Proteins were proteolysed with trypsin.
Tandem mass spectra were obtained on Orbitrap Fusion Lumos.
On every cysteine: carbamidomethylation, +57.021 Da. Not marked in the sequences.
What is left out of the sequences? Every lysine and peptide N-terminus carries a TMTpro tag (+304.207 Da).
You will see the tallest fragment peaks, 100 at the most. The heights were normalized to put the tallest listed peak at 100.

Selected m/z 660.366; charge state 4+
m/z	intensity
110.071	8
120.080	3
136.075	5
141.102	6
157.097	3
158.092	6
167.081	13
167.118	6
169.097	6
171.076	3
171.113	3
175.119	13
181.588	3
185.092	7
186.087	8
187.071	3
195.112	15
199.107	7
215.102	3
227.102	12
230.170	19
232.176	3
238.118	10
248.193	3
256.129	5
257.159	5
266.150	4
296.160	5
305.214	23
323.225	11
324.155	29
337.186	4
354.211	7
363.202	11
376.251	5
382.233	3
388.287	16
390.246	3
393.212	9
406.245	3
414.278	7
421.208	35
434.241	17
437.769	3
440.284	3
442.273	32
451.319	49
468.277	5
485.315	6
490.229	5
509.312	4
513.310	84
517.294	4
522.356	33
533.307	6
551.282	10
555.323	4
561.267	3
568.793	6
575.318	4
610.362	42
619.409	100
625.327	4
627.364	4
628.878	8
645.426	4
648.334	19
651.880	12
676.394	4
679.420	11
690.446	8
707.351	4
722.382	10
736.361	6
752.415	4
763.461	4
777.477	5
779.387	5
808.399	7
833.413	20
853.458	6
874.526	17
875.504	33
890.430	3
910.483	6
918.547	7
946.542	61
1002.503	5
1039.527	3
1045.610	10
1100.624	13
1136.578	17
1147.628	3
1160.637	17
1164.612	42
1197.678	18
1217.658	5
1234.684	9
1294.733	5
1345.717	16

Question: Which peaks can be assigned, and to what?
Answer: 451.319 y1, 522.356 y2, 619.409 y3, 690.446 y4, 777.477 y5, 874.526 y6, 437.769 y6++, 1100.624 y8, 1197.678 y9, 1294.733 y10, 442.273 b1, 513.310 b2, 257.159 b2++, 610.362 b3, 354.211 b4++, 875.504 b6, 946.542 b7, 1045.610 b8, 414.278 a1, 485.315 a2, 918.547 a7, 141.102 internal AP-CO, 157.097 internal PS-CO, 158.092 internal GQ-CO, 167.081 internal PS-H2O, 167.118 internal PP-CO, 169.097 internal AP, 171.113 internal AV, 185.092 internal PS, 186.087 internal GQ, 195.112 internal PP, 199.107 internal PE-CO, 227.102 internal PE, 238.118 internal PSA-H2O, 256.129 internal PSA, 266.150 internal APP, 324.155 internal PPE, 337.186 internal PPAA, 363.202 internal APPP, 421.208 internal PPPE, 434.241 internal PPPAA, 533.307 internal PPPAAV, 110.071 imm. H, 305.214 cleaved tag

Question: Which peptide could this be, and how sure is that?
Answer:
1. HAPPPAAVNGQPPPEPSAPAK (probable, 90%)

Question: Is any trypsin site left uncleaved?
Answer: None.

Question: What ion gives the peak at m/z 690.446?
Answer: mz=690.446; ion=y4; description=the last 4 residues (APAK), charge 1+

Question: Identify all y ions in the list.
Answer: y1, y2, y3, y4, y5, y6, y8, y9 and y10.